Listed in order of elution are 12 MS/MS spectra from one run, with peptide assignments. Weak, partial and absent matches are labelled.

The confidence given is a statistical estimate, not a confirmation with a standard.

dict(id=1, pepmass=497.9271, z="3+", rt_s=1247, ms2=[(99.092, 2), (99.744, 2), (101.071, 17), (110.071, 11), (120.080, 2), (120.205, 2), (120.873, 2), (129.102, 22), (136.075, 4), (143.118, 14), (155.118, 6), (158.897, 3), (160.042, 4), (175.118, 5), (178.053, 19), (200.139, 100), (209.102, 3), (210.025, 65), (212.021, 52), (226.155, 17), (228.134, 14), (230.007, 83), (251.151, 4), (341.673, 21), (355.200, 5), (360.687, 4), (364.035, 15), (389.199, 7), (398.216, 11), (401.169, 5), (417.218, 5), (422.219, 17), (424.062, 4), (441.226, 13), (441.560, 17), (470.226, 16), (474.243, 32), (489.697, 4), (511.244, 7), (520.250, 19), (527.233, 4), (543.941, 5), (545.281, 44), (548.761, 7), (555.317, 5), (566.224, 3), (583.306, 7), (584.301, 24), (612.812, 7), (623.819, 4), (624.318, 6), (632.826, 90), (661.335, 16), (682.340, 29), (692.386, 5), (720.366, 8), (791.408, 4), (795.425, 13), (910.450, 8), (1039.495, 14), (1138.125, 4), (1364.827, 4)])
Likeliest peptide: [+57.0215]-AVPKEDIHAGGGGAR (70%)
Assignments: {"a2": 200.139, "y13^2": 632.826, "y7": 545.281, "y6": 474.243, "y8": 682.340, "y12^2": 584.301, "y8^2": 341.673, "y11^2": 520.250, "y13^3": 422.219, "internal PK": 226.155, "a1": 101.071, "internal PKED": 470.226, "b2": 228.134, "y11": 1039.495, "y9": 795.425, "y9^2": 398.216, "imm H": 110.071, "y10": 910.450, "internal PKEDIH": 720.366, "y11-H2O^2": 511.244, "y13-NH3^2": 624.318, "y5": 417.218, "internal PKE": 355.200, "y1": 175.118, "b13^2": 623.819, "internal IH": 251.151, "internal HA": 209.102}

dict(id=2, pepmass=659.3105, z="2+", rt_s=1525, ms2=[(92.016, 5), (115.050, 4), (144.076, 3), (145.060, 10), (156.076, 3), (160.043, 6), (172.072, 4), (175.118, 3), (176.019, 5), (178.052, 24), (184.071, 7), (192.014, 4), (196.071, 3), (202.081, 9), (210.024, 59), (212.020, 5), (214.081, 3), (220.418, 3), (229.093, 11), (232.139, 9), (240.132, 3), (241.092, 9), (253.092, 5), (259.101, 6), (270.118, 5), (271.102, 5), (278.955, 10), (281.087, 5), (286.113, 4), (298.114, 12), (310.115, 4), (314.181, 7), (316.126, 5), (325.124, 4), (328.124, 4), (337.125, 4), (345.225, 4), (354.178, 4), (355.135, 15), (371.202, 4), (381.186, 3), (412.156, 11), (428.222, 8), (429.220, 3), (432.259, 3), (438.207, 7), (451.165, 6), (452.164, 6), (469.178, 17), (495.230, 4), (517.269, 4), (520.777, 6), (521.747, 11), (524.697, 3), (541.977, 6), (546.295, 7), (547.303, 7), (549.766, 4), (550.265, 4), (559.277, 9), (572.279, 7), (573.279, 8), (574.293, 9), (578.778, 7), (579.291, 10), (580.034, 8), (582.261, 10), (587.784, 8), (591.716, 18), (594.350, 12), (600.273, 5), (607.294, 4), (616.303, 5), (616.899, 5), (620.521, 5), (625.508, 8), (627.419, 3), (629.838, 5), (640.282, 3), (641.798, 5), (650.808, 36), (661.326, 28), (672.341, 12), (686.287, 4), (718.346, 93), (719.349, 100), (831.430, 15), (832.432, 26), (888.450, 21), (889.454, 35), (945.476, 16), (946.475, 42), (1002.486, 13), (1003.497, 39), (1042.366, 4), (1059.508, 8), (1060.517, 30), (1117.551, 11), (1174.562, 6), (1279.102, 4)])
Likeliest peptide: none found

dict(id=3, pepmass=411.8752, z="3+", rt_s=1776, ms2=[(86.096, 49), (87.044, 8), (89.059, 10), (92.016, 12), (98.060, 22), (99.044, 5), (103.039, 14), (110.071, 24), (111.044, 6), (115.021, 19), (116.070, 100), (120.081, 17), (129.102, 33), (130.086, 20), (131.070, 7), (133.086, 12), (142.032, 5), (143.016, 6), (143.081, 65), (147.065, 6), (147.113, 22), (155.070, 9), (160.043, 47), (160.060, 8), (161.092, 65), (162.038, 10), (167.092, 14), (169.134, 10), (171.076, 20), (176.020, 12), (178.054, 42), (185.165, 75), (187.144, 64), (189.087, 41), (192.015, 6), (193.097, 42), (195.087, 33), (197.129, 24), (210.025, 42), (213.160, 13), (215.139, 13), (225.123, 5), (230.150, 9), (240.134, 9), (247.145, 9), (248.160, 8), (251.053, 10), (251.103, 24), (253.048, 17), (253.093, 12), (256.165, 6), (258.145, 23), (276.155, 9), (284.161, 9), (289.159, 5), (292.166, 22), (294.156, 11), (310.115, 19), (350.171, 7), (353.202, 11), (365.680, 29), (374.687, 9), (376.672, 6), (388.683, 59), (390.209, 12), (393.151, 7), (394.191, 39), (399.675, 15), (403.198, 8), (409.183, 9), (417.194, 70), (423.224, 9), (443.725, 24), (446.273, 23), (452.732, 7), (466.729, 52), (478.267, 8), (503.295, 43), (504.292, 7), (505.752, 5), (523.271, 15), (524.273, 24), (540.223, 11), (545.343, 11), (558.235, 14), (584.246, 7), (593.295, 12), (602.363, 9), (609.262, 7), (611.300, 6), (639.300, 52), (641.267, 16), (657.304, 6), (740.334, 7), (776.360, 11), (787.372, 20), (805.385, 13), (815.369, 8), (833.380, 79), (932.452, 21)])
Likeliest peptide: STLVGHDTFT[+27.9949]K (80%); STLVGHDT[+27.9949]FTK (5%)
Positional isomers that this scan does not fully resolve.
Assignments, taking the likeliest candidate: {"y7": 833.380, "y7^2": 417.194, "a2": 161.092, "y6^2": 388.683, "y5": 639.300, "y8^2": 466.729, "imm L/I": 86.096, "b2": 189.087, "y1-H2O": 129.102, "imm H": 110.071, "y4": 524.273, "y2-H2O": 258.145, "y1": 147.113, "y8": 932.452, "b2-H2O": 171.076, "y1-NH3": 130.086, "internal GHD": 310.115, "imm F": 120.081, "y9^2": 523.271, "y6": 776.360, "internal VGH": 294.156, "internal VGHD": 409.183, "y2": 276.155, "b3-H2O": 284.161, "y3": 423.224, "y7-H2O": 815.369, "b6-H2O^2": 289.159}

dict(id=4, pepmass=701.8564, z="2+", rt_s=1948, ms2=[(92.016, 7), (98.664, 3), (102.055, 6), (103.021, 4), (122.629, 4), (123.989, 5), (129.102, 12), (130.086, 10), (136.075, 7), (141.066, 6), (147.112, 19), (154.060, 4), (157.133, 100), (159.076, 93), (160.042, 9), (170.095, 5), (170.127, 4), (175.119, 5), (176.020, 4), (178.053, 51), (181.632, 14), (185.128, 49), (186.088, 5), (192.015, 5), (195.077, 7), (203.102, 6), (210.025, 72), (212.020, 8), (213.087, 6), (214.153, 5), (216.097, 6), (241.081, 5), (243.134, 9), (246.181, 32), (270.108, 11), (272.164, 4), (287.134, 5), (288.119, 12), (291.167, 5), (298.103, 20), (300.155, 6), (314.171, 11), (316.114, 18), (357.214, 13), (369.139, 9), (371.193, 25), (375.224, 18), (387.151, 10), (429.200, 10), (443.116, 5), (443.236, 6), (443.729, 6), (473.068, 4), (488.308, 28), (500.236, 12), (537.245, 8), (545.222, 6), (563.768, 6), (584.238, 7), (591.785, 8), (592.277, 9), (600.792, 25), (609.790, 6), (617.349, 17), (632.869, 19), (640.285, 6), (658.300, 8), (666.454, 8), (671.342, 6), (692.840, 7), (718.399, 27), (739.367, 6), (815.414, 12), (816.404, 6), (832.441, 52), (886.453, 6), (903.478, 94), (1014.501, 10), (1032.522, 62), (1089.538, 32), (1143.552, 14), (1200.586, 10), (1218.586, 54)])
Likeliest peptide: ALE[+57.0215]EANTELEVK (70%)
Assignments: {"a2": 157.133, "y8": 903.478, "y9": 1032.522, "y10": 1218.586, "y7": 832.441, "b2": 185.128, "y2": 246.181, "y4": 488.308, "y6": 718.399, "y10-H2O^2": 600.792, "b3": 371.193, "internal E[+57.0215]E-H2O": 298.103, "y1": 147.112, "y3": 375.224, "internal E[+57.0215]E": 316.114, "y5": 617.349, "y3-H2O": 357.214, "y7-NH3": 815.414, "y1-H2O": 129.102, "b4": 500.236, "internal E[+57.0215]E-CO": 288.119, "y1-NH3": 130.086, "y10-H2O": 1200.586, "y9-H2O": 1014.501, "internal E[+57.0215]EA": 387.151, "internal LE[+57.0215]E": 429.200, "internal E[+57.0215]EA-H2O": 369.139, "internal EL": 243.134, "internal LE[+57.0215]": 300.155, "internal NT": 216.097, "y8-NH3": 886.453, "imm E": 102.055, "y8-NH3^2": 443.729, "y8-H2O^2": 443.236, "internal ANT": 287.134, "internal AN": 186.088}

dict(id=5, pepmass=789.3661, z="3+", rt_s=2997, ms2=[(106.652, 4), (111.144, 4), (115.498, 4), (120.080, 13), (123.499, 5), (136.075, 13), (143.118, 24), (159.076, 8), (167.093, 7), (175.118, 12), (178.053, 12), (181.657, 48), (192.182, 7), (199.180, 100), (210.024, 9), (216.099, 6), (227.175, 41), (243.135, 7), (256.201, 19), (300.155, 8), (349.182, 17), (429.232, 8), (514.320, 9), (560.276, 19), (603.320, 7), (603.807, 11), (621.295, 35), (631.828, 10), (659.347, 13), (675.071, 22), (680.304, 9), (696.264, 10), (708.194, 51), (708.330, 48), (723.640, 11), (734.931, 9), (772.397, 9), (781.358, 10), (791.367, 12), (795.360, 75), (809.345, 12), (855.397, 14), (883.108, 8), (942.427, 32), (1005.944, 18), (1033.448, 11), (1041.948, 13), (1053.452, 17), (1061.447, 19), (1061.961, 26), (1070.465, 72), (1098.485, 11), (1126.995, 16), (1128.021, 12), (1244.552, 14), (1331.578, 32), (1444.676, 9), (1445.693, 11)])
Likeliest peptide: LLEGEDAH[+15.9949]LSSQQASGQSYSSR (35%)
Assignments: {"a2": 199.180, "y10": 1070.465, "b2": 227.175, "y9": 942.427, "y20-NH3^2": 1061.961, "y20-H2O^2": 1061.447, "y19^2": 1005.944, "y3": 349.182, "y10-NH3": 1053.452, "y21^2": 1126.995, "y16^2": 855.397, "imm Y": 136.075, "y1": 175.118, "internal LEG": 300.155, "internal ASG": 216.099}

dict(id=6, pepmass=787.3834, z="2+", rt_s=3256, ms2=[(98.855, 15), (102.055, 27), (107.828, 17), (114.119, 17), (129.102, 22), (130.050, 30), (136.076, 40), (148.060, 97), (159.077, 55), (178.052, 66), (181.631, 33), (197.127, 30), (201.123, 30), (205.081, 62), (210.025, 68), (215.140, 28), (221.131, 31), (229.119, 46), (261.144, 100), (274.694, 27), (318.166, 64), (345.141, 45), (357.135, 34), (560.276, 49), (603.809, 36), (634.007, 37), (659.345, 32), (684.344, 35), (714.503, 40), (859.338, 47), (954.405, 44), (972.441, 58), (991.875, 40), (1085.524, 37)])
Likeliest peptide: AGDTVGE[+57.0215]GDLLVELE (20%); AGDTVGEGD[+57.0215]LLVELE (20%)
Positional isomers that this scan does not fully resolve.
Assignments, taking the likeliest candidate: {"y2": 261.144, "y1": 148.060, "b10": 972.441, "b9": 859.338, "b4": 345.141, "b10-H2O": 954.405, "b11": 1085.524, "y1-H2O": 130.050, "imm E": 102.055}

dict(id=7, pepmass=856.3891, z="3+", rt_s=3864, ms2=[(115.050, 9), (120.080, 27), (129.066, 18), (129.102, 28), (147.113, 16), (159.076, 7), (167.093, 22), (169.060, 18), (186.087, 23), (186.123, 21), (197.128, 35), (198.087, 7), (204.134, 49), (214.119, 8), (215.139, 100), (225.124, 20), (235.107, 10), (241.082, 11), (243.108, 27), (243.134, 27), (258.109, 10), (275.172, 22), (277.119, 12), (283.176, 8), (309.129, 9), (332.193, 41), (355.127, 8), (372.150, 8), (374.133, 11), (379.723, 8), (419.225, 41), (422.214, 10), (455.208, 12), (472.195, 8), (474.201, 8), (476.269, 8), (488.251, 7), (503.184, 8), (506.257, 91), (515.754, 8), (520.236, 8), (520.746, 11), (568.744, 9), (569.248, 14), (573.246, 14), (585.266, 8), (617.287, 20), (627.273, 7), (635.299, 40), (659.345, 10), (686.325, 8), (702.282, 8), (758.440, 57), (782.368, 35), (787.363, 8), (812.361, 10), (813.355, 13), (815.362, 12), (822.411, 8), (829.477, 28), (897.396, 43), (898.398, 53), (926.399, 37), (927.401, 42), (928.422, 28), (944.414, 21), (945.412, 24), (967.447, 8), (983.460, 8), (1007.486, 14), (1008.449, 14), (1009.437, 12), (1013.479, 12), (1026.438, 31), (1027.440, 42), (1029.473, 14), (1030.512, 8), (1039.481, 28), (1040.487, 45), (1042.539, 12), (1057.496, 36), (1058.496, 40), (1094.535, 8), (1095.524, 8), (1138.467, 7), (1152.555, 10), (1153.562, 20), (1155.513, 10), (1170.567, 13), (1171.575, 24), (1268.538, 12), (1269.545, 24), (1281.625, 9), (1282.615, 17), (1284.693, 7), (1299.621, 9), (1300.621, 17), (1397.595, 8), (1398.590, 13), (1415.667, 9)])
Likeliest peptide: EIETYH[+57.0215]NLLEGGQEDFESSGAGK (55%); EIE[+57.0215]TYHNLLEGGQEDFESSGAGK (15%)
Positional isomers that this scan does not fully resolve.
Assignments, taking the likeliest candidate: {"a2": 215.139, "y6": 506.257, "y2": 204.134, "y9": 897.396, "b7-H2O iso1": 927.401, "y4": 332.193, "y5": 419.225, "b8 iso1": 1058.496, "y7": 635.299, "b7-H2O": 926.399, "b8": 1057.496, "y8": 782.368, "y10": 1026.438, "y1-H2O": 129.102, "b8-H2O": 1039.481, "imm F": 120.080, "b2": 243.134, "internal GGQ": 243.108, "b7 iso1": 945.412, "internal GQ": 186.087, "y3": 275.172, "b7": 944.414, "y2-H2O": 186.123, "b9-NH3": 1153.562, "y7-H2O": 617.287, "b2-H2O": 225.124, "internal GA": 129.066, "y1": 147.113, "internal TYH[+57.0215]N": 573.246, "y14 iso1": 1398.590, "y13": 1268.538, "internal FE": 277.119, "internal QE": 258.109, "b6-H2O": 812.361, "internal H[+57.0215]NL": 422.214, "internal H[+57.0215]N": 309.129, "b10-H2O": 1281.625, "b10": 1299.621, "internal GG": 115.050, "y11-H2O^2": 568.744, "internal YH[+57.0215]N": 472.195, "y14": 1397.595, "internal EGGQ": 372.150, "y6-H2O": 488.251}

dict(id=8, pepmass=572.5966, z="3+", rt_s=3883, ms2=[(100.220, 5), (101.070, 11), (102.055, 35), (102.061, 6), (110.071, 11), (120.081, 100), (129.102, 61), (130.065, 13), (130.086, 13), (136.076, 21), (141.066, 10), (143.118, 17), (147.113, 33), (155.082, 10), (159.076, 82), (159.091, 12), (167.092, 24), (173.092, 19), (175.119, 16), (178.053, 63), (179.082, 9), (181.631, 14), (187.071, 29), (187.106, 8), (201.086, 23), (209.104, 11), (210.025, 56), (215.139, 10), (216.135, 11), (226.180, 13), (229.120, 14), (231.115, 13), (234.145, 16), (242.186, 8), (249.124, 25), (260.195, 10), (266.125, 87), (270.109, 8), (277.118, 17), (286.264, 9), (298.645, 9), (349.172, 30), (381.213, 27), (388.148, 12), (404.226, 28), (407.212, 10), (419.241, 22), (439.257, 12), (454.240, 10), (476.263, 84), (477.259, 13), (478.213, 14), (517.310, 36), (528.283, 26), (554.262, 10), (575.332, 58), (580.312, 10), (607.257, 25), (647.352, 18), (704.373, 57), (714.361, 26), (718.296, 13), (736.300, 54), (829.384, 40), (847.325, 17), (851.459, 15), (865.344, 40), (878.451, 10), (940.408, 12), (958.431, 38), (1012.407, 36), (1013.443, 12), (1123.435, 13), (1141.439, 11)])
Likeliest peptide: H[+57.0215]APLVEFEEEESDK (40%); [+57.0215]-HAPLVEFEEEESDK (30%)
Positional isomers that this scan does not fully resolve.
Assignments, taking the likeliest candidate: {"imm F": 120.081, "b2": 266.125, "b4": 476.263, "y1-H2O": 129.102, "b5": 575.332, "b6": 704.373, "y6": 736.300, "y7": 865.344, "y8": 1012.407, "imm E": 102.055, "y1": 147.113, "y3": 349.172, "internal EF-CO": 249.124, "y5": 607.257, "a1": 167.092, "internal EF": 277.118, "y7-H2O": 847.325, "internal VE": 229.120, "y4": 478.213, "y9-H2O": 1123.435, "y6-H2O": 718.296, "y1-NH3": 130.086, "internal PLVE": 439.257, "imm H": 110.071}

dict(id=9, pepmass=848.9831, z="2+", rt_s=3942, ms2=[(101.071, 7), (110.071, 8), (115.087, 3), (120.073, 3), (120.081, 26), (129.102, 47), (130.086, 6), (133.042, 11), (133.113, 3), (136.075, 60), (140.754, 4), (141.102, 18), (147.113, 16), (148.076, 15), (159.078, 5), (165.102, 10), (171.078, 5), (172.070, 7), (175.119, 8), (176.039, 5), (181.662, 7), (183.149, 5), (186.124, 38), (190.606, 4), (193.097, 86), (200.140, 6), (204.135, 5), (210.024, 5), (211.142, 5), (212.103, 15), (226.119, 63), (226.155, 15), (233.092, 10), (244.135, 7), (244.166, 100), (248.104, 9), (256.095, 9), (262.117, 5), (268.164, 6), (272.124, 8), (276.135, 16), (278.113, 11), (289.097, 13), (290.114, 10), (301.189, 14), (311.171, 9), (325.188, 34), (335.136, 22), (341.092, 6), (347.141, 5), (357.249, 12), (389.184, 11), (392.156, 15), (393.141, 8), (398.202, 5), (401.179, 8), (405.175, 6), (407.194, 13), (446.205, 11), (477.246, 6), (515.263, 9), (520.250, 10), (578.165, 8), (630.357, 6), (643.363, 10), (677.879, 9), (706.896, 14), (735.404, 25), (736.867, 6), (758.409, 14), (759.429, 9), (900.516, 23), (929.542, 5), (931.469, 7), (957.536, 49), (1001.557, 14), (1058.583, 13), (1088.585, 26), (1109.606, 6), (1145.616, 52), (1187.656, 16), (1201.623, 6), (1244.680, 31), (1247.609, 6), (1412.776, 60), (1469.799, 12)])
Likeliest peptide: KVPQVSTPTLVE[+57.0215]VSR (70%)
Assignments: {"y10": 1145.616, "y8": 957.536, "y11": 1244.680, "y13^2": 735.404, "y9": 1058.583, "y13": 1469.799, "y6": 759.429, "y1": 175.119, "imm Q": 101.071, "b2-NH3": 211.142}

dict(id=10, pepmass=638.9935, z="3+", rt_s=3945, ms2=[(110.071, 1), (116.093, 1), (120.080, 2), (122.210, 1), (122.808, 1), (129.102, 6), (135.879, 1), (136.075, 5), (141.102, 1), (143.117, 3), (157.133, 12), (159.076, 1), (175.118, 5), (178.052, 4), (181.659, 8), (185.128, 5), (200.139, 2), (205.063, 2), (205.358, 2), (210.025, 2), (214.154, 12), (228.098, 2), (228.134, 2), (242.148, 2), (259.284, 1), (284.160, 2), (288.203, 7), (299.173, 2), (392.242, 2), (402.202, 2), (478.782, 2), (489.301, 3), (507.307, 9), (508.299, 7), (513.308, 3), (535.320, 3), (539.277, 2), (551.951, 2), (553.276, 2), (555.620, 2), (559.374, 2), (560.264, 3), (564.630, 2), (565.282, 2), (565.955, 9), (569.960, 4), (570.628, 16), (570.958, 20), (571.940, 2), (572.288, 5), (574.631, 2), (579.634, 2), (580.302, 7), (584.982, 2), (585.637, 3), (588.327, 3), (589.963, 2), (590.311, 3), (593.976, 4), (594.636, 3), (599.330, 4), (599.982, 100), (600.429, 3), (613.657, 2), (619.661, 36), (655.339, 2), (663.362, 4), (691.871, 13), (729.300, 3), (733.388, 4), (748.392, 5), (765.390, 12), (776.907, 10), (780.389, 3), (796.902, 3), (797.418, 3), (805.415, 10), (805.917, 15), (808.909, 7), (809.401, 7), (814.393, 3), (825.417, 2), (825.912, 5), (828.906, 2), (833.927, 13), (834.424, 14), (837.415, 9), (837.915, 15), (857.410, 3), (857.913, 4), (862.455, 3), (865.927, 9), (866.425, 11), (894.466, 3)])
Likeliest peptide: ALNSM[+15.9949]GQD[+57.0215]LERPLELR (65%); ALNSM[+15.9949]GQDLE[+57.0215]RPLELR (5%)
Positional isomers that this scan does not fully resolve.
Assignments, taking the likeliest candidate: {"y14-CH4SO^2 iso1": 834.424, "y11^2": 691.871, "y14-CH4SO^2": 833.927, "y12^2": 765.390, "a2": 157.133, "y14^2 iso1": 866.425, "y13-CH4SO^2": 776.907, "y14^2": 865.927, "y2": 288.203, "y13^2": 808.909, "y1": 175.118, "b2": 185.128, "y14-NH3^2 iso1": 857.913, "y9^2": 599.330, "y10^2": 663.362, "y12-CH4SO^2": 733.388, "y14-NH3^2": 857.410, "y8^2": 513.308, "b14^2": 814.393, "y6^2": 392.242, "b3": 299.173}

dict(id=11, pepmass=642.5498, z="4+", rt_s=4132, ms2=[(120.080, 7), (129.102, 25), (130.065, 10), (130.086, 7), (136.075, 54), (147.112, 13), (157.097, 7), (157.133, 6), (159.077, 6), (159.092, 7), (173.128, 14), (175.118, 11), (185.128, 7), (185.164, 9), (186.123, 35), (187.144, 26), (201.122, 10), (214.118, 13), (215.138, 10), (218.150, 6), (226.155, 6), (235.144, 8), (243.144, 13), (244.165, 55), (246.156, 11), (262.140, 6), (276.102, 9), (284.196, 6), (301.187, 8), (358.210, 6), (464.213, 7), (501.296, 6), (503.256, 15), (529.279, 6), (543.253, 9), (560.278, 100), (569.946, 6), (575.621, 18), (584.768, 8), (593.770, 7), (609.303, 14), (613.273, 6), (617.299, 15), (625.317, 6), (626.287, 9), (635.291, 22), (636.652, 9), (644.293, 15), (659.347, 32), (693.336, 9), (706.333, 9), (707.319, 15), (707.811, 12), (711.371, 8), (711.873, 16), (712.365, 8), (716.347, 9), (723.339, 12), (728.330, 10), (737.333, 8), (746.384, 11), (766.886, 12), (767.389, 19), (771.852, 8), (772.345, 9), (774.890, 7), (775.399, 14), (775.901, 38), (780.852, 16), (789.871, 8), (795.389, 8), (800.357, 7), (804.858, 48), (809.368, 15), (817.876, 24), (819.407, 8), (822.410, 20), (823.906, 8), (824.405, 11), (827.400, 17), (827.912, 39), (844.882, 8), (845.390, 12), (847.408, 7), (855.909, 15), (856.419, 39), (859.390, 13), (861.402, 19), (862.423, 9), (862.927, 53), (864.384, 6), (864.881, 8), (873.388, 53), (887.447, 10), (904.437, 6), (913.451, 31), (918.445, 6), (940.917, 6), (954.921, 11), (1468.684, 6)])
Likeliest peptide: NNYRNAH[+57.0215]SATTWSGQYVGGAEAR (35%); [+57.0215]-NNYRNAHSATTWSGQYVGGAEAR (25%)
Positional isomers that this scan does not fully resolve.
Assignments, taking the likeliest candidate: {"y6": 560.278, "imm Y": 136.075, "b15^2": 873.388, "y7": 659.347, "b11-H2O^2": 635.291, "y8": 822.410, "b13^2": 780.852, "b11^2": 644.293, "b14^2": 809.368, "y5": 503.256, "internal VGG": 214.118, "b16^2": 954.921, "y2": 246.156, "y1": 175.118, "b12-H2O^2": 728.330, "b13-NH3^2": 772.345, "b9^2": 543.253, "b12^2": 737.333, "b13-H2O^2": 771.852, "b15-NH3^2": 864.881, "b10-H2O^2": 584.768, "b14-H2O^2": 800.357, "imm W": 159.092, "b7^2": 464.213, "b10^2": 593.770, "b15-H2O^2": 864.384}

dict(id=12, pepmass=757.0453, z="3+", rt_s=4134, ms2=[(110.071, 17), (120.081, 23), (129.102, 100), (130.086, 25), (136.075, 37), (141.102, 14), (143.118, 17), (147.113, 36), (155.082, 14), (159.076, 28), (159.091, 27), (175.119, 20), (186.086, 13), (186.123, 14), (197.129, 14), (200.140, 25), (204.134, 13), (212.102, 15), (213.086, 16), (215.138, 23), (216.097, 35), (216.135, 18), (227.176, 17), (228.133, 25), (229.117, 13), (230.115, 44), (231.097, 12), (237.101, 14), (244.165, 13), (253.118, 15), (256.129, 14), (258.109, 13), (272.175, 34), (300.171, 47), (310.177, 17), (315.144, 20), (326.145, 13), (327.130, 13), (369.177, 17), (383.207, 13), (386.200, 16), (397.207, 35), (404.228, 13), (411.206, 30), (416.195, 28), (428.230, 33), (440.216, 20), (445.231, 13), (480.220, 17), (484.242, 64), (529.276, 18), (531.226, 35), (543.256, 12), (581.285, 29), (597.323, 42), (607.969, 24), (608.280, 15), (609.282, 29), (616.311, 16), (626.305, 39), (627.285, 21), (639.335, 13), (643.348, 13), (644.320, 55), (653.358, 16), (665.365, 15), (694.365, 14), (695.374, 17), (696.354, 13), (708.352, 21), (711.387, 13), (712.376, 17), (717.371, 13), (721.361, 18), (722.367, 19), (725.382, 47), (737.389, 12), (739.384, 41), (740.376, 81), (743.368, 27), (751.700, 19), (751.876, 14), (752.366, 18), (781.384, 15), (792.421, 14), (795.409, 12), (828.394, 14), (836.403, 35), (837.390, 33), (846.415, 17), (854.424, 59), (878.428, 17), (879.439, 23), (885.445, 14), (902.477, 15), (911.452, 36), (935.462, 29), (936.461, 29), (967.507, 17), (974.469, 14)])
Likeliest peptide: SKE[+57.0215]LTTEIDNNIEQISSYK (45%); SKELTTE[+57.0215]IDNNIEQISSYK (10%); [+57.0215]-SKELTTEIDNNIEQISSYK (10%)
Positional isomers that this scan does not fully resolve.
Assignments, taking the likeliest candidate: {"y1-H2O": 129.102, "y4": 484.242, "y7": 854.424, "y6": 725.382, "y5": 597.323, "imm Y": 136.075, "y1": 147.113, "y7-H2O": 836.403, "y3": 397.207, "y7-NH3": 837.390, "y1-NH3": 130.086, "b12^2": 708.352, "b2": 216.135, "b7": 846.415, "y8": 967.507, "y2": 310.177, "internal LTTE": 445.231, "b6": 717.371}

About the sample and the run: Taxonomy: Mus musculus. Conditions of this sample: material: keratinocytes; genotype: Cre-inducible TurboID-MAP3K1 transgenic. Proteins were digested with trypsin. Fragment spectra were generated by HCD and measured on Orbitrap Eclipse.